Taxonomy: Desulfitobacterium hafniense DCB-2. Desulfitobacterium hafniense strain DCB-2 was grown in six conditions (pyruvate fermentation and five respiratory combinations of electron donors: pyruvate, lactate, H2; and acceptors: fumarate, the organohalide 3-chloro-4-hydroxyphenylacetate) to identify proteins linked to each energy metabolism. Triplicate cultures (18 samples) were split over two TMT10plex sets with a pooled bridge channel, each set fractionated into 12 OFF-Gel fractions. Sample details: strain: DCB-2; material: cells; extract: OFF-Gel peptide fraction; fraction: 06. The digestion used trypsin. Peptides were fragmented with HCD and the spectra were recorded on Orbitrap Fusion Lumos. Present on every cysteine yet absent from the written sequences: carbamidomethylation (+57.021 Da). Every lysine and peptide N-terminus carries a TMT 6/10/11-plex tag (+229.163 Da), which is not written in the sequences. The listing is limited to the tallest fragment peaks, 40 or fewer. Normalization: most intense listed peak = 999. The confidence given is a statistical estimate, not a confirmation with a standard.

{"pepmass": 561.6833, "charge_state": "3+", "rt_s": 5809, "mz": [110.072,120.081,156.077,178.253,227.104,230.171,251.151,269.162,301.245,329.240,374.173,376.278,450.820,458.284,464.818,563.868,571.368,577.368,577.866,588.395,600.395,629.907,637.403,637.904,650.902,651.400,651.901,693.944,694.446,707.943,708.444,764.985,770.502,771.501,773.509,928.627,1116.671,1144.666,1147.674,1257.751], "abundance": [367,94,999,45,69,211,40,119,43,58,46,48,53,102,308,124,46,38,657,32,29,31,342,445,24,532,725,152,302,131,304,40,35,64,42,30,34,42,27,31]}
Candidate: VELKPEFIIH [99%]
Formula: C75[13C]8H133N15[15N]2O19
Calculated monoisotopic mass: 1682.0173 Da
Mass error: +6.4 ppm
Share of listed intensity explained: 67%
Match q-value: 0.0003
From protein: 2-succinyl-5-enolpyruvyl-6-hydroxy-3-cyclohexene-1-carboxylate synthase (menD, B8FTY8)
Residues: 268-277
Precursor neutral mass: 1682.028 Da
Peptide ends: one end was not made by the enzyme
Stretches of unproven order: P5-E6
Fragment ions: 110.072 immonium H, 120.081 immonium F, 156.077 y1, 227.104 internal-PE, 230.171 intact tag, 251.151 y2-H2O, 269.162 y2, 301.245 a1, 329.240 b1, 374.173 internal-PEF, 458.284 b2, 464.818 b4++, 571.368 b3, 577.866 b6++, 600.395 internal-ELK, 651.400 b7++, 651.901 b7++ 13C, 707.943 b8++, 928.627 b4